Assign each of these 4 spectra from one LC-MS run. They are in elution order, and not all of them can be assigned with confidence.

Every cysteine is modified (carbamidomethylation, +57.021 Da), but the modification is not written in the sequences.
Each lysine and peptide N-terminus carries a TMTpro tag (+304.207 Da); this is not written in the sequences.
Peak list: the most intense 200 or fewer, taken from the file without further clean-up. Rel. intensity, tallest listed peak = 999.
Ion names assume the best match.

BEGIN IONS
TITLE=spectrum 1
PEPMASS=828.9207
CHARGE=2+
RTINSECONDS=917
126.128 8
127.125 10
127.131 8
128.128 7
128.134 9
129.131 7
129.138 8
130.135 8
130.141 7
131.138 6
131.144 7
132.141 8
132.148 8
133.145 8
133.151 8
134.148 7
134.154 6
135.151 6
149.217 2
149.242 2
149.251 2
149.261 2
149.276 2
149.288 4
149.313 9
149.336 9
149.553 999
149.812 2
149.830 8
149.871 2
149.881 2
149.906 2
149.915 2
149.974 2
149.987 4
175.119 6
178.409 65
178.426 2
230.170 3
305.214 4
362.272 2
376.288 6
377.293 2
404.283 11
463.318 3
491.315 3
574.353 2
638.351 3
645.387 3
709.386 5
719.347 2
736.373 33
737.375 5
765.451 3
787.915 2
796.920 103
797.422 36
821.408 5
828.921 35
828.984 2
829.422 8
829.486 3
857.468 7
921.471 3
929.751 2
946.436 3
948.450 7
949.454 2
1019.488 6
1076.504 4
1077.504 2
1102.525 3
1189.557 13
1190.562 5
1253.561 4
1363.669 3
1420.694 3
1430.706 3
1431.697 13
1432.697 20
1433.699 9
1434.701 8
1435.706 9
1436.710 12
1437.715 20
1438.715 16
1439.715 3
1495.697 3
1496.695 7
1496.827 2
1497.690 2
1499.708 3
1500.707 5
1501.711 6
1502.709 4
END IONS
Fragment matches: 175.119 -> y_1 +R; 736.373 -> y_7; 948.450 -> y_9 +PD; 1019.488 -> y_10 +A; 1253.561 -> y_12 +SM[Oxidation]; 404.283 -> b_1 +V; 491.315 -> b_2 +S; 638.351 -> b_3 +M[Oxidation]; 709.386 -> b_4 +A; 921.471 -> b_6 +PD; 719.347 -> y_7-NH3; 1102.525 -> y_11-CH4SO; 574.353 -> b_3-CH4SO; 645.387 -> b_4-CH4SO; 857.468 -> b_6-CH4SO; 1189.557 -> b_10-NH3; 376.288 -> a_1; 463.318 -> a_2; 796.920 -> precursor-CH4SO^2; 828.921 -> precursor^2; 305.214 -> whole tag; 126.128 -> reporter ion; 127.125 -> reporter ion; 127.131 -> reporter ion; 128.128 -> reporter ion; 128.134 -> reporter ion; 129.131 -> reporter ion; 129.138 -> reporter ion; 130.135 -> reporter ion; 130.141 -> reporter ion; 131.138 -> reporter ion; 131.144 -> reporter ion; 132.141 -> reporter ion; 132.148 -> reporter ion; 133.145 -> reporter ion; 133.151 -> reporter ion; 134.148 -> reporter ion; 134.154 -> reporter ion; 135.151 -> reporter ion; 377.293 -> a_1 13C; 737.375 -> y_7 13C; 797.422 -> precursor-CH4SO^2 13C; 829.422 -> precursor^2 13C; 949.454 -> y_9 13C; 1190.562 -> b_10-NH3 13C
Best match: VSM[Oxidation]APDGNGGLYR 60%

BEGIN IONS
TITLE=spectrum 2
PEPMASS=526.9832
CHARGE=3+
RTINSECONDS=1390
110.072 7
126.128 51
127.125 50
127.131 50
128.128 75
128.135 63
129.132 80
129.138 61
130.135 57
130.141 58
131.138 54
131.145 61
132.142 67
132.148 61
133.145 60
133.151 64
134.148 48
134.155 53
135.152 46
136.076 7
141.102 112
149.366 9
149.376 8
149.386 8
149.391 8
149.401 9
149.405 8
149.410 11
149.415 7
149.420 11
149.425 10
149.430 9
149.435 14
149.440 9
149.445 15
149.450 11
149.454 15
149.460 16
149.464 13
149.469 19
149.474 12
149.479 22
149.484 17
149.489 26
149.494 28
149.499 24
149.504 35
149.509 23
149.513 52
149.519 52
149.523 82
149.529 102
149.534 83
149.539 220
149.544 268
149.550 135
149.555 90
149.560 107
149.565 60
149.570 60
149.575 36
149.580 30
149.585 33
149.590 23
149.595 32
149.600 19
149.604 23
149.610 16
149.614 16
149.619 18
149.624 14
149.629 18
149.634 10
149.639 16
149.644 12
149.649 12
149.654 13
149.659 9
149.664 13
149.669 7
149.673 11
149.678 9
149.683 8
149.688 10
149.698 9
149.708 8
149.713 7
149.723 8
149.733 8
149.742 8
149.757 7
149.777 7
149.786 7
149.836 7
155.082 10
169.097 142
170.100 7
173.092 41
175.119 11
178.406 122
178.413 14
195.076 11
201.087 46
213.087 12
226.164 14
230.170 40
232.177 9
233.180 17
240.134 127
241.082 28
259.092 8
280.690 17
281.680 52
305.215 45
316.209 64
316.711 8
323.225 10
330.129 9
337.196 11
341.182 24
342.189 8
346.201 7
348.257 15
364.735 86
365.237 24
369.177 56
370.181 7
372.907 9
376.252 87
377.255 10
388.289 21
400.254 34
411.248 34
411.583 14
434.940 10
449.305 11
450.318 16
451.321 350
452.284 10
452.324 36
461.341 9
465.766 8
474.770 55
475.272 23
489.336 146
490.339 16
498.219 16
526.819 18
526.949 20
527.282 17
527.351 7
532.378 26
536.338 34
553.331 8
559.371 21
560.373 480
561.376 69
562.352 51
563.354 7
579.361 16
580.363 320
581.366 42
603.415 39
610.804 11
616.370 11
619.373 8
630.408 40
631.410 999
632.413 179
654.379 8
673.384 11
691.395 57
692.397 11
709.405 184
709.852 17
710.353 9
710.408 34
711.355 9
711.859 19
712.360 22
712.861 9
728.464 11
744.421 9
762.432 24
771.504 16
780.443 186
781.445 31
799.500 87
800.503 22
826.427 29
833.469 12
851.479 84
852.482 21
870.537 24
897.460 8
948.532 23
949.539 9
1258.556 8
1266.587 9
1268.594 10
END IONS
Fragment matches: 451.321 -> y_1 +K; 226.164 -> y_1^2; 580.363 -> y_2 +E; 709.405 -> y_3 +E; 780.443 -> y_4 +A; 851.479 -> y_5 +A; 948.532 -> y_6 +P; 474.770 -> y_6^2; 376.252 -> b_1 +A; 489.336 -> b_2 +L; 560.373 -> b_3 +A; 631.410 -> b_4 +A; 728.464 -> b_5 +P; 799.500 -> b_6 +A; 870.537 -> b_7 +A; 562.352 -> y_2-H2O; 281.680 -> y_2-H2O^2; 691.395 -> y_3-H2O; 346.201 -> y_3-H2O^2; 762.432 -> y_4-H2O; 833.469 -> y_5-H2O; 465.766 -> y_6-H2O^2; 348.257 -> a_1; 461.341 -> a_2; 532.378 -> a_3; 603.415 -> a_4; 771.504 -> a_6; 141.102 -> AP-CO internal; 169.097 -> AP internal; 173.092 -> AE-CO internal; 201.087 -> AE internal; 240.134 -> AAP internal; 241.082 -> EE-H2O internal; 259.092 -> EE internal; 330.129 -> AEE internal; 369.177 -> PAAE internal; 498.219 -> PAAEE internal; 305.215 -> whole tag; 126.128 -> reporter ion; 127.125 -> reporter ion; 127.131 -> reporter ion; 128.128 -> reporter ion; 128.135 -> reporter ion; 129.132 -> reporter ion; 129.138 -> reporter ion; 130.135 -> reporter ion; 130.141 -> reporter ion; 131.138 -> reporter ion; 131.145 -> reporter ion; 132.142 -> reporter ion; 132.148 -> reporter ion; 133.145 -> reporter ion; 133.151 -> reporter ion; 134.148 -> reporter ion; 134.155 -> reporter ion; 135.152 -> reporter ion; 170.100 -> AP internal 13C; 370.181 -> PAAE internal 13C; 377.255 -> b_1 13C; 452.324 -> y_1 13C; 475.272 -> y_6^2 13C; 490.339 -> b_2 13C; 561.376 -> b_3 13C; 563.354 -> y_2-H2O 13C; 581.366 -> y_2 13C; 632.413 -> b_4 13C; 692.397 -> y_3-H2O 13C; 710.408 -> y_3 13C; 781.445 -> y_4 13C; 800.503 -> b_6 13C; 852.482 -> y_5 13C; 949.539 -> y_6 13C
Best match: ALAAPAAEEK 99%

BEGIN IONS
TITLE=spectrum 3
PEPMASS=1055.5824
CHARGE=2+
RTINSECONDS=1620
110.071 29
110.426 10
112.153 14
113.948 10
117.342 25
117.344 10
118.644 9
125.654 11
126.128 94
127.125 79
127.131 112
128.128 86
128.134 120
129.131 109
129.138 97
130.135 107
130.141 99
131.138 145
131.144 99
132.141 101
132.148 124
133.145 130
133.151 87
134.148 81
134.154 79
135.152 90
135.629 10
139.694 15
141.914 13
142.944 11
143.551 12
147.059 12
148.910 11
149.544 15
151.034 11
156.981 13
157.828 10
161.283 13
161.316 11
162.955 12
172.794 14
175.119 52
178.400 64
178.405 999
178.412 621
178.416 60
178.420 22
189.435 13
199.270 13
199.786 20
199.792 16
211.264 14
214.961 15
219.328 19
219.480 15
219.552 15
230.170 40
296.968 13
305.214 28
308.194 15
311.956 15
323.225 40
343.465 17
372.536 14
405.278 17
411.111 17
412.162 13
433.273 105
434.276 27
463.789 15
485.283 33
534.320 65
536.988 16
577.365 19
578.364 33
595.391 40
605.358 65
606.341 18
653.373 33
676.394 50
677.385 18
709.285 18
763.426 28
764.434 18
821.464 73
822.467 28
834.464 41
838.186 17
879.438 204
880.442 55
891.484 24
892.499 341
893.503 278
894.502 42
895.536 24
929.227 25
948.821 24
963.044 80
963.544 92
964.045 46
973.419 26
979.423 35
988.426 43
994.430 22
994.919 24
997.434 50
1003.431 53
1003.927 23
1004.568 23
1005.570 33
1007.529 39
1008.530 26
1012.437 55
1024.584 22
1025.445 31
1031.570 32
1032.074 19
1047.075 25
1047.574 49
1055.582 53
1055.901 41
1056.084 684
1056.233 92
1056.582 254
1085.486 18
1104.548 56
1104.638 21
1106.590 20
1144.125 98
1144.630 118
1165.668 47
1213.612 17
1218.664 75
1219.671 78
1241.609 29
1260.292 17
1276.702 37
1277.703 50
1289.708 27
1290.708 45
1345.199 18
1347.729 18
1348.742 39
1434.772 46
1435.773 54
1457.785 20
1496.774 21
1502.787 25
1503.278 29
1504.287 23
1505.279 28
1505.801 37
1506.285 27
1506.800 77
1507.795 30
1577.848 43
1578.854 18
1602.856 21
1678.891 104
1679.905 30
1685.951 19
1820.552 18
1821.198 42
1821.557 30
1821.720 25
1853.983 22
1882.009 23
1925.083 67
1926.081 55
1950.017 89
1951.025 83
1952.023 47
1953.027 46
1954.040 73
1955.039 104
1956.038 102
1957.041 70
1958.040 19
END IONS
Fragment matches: 175.119 -> y_1 +R; 485.283 -> y_5; 653.373 -> y_7 +PA; 821.464 -> y_9 +PA; 892.499 -> y_10 +A; 1007.529 -> y_11 +D; 1106.590 -> y_12 +V; 1219.671 -> y_13 +L; 1276.702 -> y_14 +G; 1347.729 -> y_15 +A; 1434.772 -> y_16 +S; 1505.801 -> y_17 +A; 433.273 -> b_1 +Q; 534.320 -> b_2 +T; 605.358 -> b_3 +A; 676.394 -> b_4 +A; 763.426 -> b_5 +S; 834.464 -> b_6 +A; 891.484 -> b_7 +G; 1004.568 -> b_8 +L; 1218.664 -> b_10 +VD; 1289.708 -> b_11 +A; 1457.785 -> b_13 +PA; 405.278 -> a_1; 577.365 -> a_3; 1047.075 -> precursor-NH3^2; 1055.582 -> precursor^2; 305.214 -> whole tag; 126.128 -> reporter ion; 127.125 -> reporter ion; 127.131 -> reporter ion; 128.128 -> reporter ion; 128.134 -> reporter ion; 129.131 -> reporter ion; 129.138 -> reporter ion; 130.135 -> reporter ion; 130.141 -> reporter ion; 131.138 -> reporter ion; 131.144 -> reporter ion; 132.141 -> reporter ion; 132.148 -> reporter ion; 133.145 -> reporter ion; 133.151 -> reporter ion; 134.148 -> reporter ion; 134.154 -> reporter ion; 135.152 -> reporter ion; 434.276 -> b_1 13C; 764.434 -> b_5 13C; 822.467 -> y_9 13C; 893.503 -> y_10 13C; 894.502 -> y_10 13C2; 1008.530 -> y_11 13C; 1047.574 -> precursor-NH3^2 13C; 1277.703 -> y_14 13C; 1435.773 -> y_16 13C
Best match: QTAASAGLVDAPAPAPAAAR 99%

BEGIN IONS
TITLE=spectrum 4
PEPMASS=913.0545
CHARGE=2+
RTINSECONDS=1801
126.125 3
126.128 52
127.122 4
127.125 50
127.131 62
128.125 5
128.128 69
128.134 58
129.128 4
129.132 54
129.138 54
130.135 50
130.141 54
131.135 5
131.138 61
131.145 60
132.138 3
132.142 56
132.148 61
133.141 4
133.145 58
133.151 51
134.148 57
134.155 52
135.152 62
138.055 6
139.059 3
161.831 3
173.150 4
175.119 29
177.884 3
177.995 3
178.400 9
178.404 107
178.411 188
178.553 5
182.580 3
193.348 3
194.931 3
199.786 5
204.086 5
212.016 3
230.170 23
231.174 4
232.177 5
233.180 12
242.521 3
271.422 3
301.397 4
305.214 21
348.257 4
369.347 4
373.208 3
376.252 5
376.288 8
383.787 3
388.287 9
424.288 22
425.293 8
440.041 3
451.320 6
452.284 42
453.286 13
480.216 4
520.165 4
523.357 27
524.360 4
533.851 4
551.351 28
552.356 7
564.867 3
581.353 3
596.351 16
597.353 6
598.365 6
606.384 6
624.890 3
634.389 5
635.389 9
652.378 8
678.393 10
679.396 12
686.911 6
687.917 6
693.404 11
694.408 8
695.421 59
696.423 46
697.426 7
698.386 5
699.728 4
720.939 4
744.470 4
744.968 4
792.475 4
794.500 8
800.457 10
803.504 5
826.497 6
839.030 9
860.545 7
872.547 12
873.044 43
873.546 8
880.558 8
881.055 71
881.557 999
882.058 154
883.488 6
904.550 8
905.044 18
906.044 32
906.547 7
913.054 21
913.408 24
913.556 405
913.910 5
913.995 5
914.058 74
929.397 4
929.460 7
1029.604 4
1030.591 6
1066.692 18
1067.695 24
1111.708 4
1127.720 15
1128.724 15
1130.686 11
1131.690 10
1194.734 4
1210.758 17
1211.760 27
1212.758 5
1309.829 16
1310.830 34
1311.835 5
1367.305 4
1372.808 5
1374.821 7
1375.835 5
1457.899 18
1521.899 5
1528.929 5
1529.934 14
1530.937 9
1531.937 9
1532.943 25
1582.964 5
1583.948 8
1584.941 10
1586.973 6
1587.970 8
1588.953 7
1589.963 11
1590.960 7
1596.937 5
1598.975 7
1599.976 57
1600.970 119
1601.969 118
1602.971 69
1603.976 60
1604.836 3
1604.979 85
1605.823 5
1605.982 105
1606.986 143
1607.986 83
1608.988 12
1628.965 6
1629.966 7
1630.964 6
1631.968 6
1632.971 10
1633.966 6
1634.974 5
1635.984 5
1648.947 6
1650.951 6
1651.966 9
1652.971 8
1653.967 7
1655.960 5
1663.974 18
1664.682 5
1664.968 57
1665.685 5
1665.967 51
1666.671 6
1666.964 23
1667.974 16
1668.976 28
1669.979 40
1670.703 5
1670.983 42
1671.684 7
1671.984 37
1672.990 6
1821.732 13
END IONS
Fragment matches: 175.119 -> y_1 +R; 598.365 -> y_5; 695.421 -> y_6 +P; 1127.720 -> y_7 +K; 452.284 -> b_1 +F; 551.351 -> b_2 +V; 698.386 -> b_3 +M[Oxidation]; 1130.686 -> b_4 +K; 678.393 -> y_6-NH3; 1210.758 -> y_8-CH4SO; 1309.829 -> y_9-CH4SO; 634.389 -> b_3-CH4SO; 1066.692 -> b_4-CH4SO; 1632.971 -> b_9-H2O; 424.288 -> a_1; 523.357 -> a_2; 881.055 -> precursor-CH4SO^2; 913.054 -> precursor^2; 305.214 -> whole tag; 126.125 -> reporter ion; 126.128 -> reporter ion; 127.122 -> reporter ion; 127.125 -> reporter ion; 127.131 -> reporter ion; 128.125 -> reporter ion; 128.128 -> reporter ion; 128.134 -> reporter ion; 129.128 -> reporter ion; 129.132 -> reporter ion; 129.138 -> reporter ion; 130.135 -> reporter ion; 130.141 -> reporter ion; 131.135 -> reporter ion; 131.138 -> reporter ion; 131.145 -> reporter ion; 132.138 -> reporter ion; 132.142 -> reporter ion; 132.148 -> reporter ion; 133.141 -> reporter ion; 133.145 -> reporter ion; 133.151 -> reporter ion; 134.148 -> reporter ion; 134.155 -> reporter ion; 135.152 -> reporter ion; 425.293 -> a_1 13C; 453.286 -> b_1 13C; 524.360 -> a_2 13C; 552.356 -> b_2 13C; 696.423 -> y_6 13C; 697.426 -> y_6 13C2; 1067.695 -> b_4-CH4SO 13C; 1128.724 -> y_7 13C; 1131.690 -> b_4 13C; 1633.966 -> b_9-H2O 13C; 1634.974 -> b_9-H2O 13C2; 1635.984 -> b_9-H2O 13C3
Best match: FVM[Oxidation]KPPQVVR 90%

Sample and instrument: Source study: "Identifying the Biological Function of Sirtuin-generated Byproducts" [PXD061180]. The sample comes from Homo sapiens. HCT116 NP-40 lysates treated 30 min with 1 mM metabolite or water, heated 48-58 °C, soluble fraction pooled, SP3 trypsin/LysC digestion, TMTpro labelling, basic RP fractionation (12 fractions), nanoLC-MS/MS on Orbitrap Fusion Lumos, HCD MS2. Sample conditions: strain: HCT116; material: cell lysate; extract: soluble fraction after 48-58 °C heat gradient; multiplexed treatments: water control, O-acetyl-ADP-ribose, ADP-ribose, nicotinamide, NAD, AMP (1 mM each). Peptides were produced with trypsin as the protease. MS instrument: Orbitrap Fusion Lumos | fragmentation: HCD.